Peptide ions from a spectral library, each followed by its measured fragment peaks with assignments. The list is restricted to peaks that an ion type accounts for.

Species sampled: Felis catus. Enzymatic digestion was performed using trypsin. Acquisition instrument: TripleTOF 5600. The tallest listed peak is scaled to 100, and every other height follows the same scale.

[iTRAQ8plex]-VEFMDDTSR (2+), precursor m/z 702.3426
[
112.086 ... 4 "immonium R-NH3"
158.093 ... 6 "y1-NH3"
175.119 ... 18 "y1"
245.122 ... 5 "y2-NH3"
262.150 ... 4 "y2"
305.212 ... 8 "whole tag"
345.189 ... 3 "y3-H2O"
346.178 ... 4 "y3-NH3"
363.198 ... 44 "y3"
376.284 ... 6 "a1"
404.286 ... 24 "b1"
478.229 ... 24 "y4"
533.323 ... 14 "b2"
576.222 ... 3 "y5-NH3"
593.253 ... 6 "y5"
652.401 ... 4 "a3"
680.401 ... 6 "b3"
724.296 ... 6 "y6"
871.350 ... 10 "y7"
926.465 ... 8 "b5"
982.391 ... 5 "y8-H2O"
1000.400 ... 35 "y8"
1041.480 ... 11 "b6"
1403.671 ... 100 "precursor"
]
Probability correct: 99%

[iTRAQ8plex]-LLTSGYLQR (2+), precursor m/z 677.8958
[
136.075 ... 13 "immonium Y"
158.095 ... 9 "y1-NH3"
175.120 ... 49 "y1"
286.152 ... 16 "y2-NH3"
303.183 ... 6 "y2"
305.211 ... 32 "whole tag"
390.301 ... 13 "a1"
399.233 ... 11 "y3-NH3"
418.290 ... 100 "b1"
531.377 ... 16 "b2"
579.326 ... 6 "y4"
632.430 ... 6 "b3"
636.334 ... 8 "y5"
723.392 ... 15 "y6"
758.466 ... 6 "b5-H2O"
776.492 ... 10 "b5"
824.422 ... 21 "y7"
937.506 ... 72 "y8"
]
Probability correct: 99%